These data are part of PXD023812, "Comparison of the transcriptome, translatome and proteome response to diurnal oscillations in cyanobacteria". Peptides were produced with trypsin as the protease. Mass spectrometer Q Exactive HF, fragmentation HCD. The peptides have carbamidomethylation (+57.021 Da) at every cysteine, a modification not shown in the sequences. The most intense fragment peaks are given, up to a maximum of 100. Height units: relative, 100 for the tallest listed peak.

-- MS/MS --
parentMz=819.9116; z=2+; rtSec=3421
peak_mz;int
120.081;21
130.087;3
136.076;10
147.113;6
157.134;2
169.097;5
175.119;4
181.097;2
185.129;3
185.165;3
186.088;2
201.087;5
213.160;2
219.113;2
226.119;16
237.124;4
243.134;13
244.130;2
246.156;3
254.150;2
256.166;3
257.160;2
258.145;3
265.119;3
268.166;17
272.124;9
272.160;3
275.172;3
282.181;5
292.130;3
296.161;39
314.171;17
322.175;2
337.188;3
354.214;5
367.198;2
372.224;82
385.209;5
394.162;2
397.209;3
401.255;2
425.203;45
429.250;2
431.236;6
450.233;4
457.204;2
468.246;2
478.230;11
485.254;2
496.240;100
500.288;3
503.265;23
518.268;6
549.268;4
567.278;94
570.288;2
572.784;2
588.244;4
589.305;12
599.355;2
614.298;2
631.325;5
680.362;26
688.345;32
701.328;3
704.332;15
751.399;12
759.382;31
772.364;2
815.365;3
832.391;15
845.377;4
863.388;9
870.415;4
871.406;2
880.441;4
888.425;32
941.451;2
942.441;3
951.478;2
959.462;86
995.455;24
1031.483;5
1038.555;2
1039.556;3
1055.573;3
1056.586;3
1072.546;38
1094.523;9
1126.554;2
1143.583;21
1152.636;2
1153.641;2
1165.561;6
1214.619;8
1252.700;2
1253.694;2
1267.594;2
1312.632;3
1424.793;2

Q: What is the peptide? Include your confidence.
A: {"(pyro)-QAIEAAIAEAGQMPQK": "99%"}

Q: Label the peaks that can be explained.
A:
  130.087 y1-NH3
  147.113 y1
  157.134 internal-AI-CO
  185.129 internal-AI
  186.088 internal-GQ
  201.087 internal-EA
  226.119 internal-PQ
  243.134 internal-IE
  256.166 internal-AAI
  257.160 y2-H2O
  258.145 y2-NH3
  268.166 a3
  272.124 internal-EAA
  275.172 y2
  296.161 b3
  314.171 internal-AIE
  354.214 y3-H2O
  372.224 y3
  385.209 internal-AIEA
  397.209 a4
  425.203 b4
  468.246 a5
  478.230 b5-H2O
  485.254 y4-H2O
  496.240 b5
  503.265 y4
  549.268 b6-H2O
  567.278 b6
  614.298 y5-NH3
  631.325 y5
  680.362 b7
  688.345 y6
  751.399 b8
  759.382 y7
  870.415 y8-H2O
  871.406 y8-NH3
  880.441 b9
  888.425 y8
  941.451 y9-H2O
  942.441 y9-NH3
  951.478 b10
  959.462 y9
  1072.546 y10
  1126.554 y11-NH3
  1143.583 y11
  1214.619 y12
  1267.594 b13

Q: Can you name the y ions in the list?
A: y1, y2, y3, y4, y5, y6, y7, y8, y9, y10, y11 and y12.

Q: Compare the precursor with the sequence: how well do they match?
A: Calc. m/z 819.9114, error +0.2 ppm.

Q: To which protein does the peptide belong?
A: Sll2002 protein (sll2002, P73680), residues 60 to 75.

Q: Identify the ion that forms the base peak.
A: The signal at m/z 496.240 is annotated b5: the first 5 residues (QAIEA), charge 1+.